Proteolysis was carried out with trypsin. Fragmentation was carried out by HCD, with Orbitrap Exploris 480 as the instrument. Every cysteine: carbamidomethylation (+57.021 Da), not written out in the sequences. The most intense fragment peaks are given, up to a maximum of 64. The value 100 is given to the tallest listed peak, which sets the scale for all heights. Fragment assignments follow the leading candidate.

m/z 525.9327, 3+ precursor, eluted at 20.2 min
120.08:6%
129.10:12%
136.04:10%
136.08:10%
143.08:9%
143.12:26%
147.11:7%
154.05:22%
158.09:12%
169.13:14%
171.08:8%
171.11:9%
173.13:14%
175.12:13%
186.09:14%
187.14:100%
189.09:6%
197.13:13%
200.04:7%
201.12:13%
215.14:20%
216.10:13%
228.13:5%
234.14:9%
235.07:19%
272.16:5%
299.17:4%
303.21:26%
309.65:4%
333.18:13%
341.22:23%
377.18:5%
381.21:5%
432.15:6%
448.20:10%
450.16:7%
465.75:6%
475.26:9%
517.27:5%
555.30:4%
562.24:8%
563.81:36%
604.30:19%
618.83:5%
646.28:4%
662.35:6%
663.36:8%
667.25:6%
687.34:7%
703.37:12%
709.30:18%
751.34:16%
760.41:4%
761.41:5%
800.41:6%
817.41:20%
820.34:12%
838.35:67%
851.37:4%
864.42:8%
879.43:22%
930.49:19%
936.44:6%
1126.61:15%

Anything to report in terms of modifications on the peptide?
Yes: oxidation on M2.

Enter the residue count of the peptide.
A total of 14 residues.

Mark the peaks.
175.12: y1 +R, 303.21: y2 +K, 475.26: y4 +GD, 604.30: y5 +E, 703.37: y6 +V, 817.41: y7 +N, 930.49: y8 +L, 465.75: y8(2+), 1126.61: y10 +PV, 563.81: y10(2+), 235.07: b2 +SM(ox), 450.16: b4 +SQ, 646.28: b6 +PV, 158.09: y1-NH3, 555.30: y10-NH3(2+), 618.83: y11-H2O(2+), 662.35: y12-H2O(2+), 171.08: b2-CH4SO, 432.15: b4-H2O

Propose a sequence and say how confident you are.
SM(ox)SQPVLNVEGDKR
Conf.: high, 99%

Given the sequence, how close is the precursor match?
Theory gives m/z 525.9314; the error is then +2.5 ppm.